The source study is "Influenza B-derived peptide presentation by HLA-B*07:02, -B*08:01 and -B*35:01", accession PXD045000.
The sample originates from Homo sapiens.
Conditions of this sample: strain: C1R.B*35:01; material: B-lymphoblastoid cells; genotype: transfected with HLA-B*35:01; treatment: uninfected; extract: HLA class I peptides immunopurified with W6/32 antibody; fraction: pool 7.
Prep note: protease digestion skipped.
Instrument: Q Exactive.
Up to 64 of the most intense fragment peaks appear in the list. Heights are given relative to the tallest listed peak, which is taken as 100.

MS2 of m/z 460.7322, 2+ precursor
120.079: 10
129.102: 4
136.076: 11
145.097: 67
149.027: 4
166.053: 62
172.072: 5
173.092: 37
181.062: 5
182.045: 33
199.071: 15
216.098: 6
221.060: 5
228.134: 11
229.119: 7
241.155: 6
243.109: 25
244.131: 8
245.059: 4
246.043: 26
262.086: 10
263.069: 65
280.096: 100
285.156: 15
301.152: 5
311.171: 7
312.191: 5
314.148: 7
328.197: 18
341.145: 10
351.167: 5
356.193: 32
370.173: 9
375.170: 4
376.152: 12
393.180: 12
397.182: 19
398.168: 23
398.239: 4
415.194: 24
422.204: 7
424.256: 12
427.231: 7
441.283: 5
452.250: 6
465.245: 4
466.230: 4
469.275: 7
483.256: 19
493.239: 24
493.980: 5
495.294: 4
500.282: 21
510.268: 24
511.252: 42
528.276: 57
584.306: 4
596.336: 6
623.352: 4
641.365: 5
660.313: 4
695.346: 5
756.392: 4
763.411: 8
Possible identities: {"TAAGNIINM(+15.99)": "99%"}
Modified residues: oxidation on M9 | Molecular formula: C37H65N11O14S | Calculated monoisotopic mass: 919.4433 Da | Precursor mass error: +7.1 ppm | Intensity explained: 69% | Bonds covered: 7 of 8 | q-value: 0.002 | Source protein: Protein MON2 homolog (MON2, Q7Z3U7) | Protein positions: 102-110 | Organism: Homo sapiens | Order not shown by the fragments: T1-A2
Peak annotations: a2 = 145.097; y1 = 166.053; internal GN = 172.072; b2 = 173.092; y2-CH4SO = 216.098; internal NI = 228.134; internal AGN = 243.109; b3 = 244.131; y2-H2O = 262.086; y2-NH3 = 263.069; y2 = 280.096; internal GNI = 285.156; b4 = 301.152; internal AAGN = 314.148; internal AGNI = 356.193; y3-H2O = 375.170; y3-NH3 = 376.152; y3 = 393.180; b5-H2O = 397.182; b5-NH3 = 398.168; internal GNII = 398.239; b5 = 415.194; a6 = 500.282; b6-H2O = 510.268; b6-NH3 = 511.252; b6 = 528.276; b7-H2O = 623.352; b7 = 641.365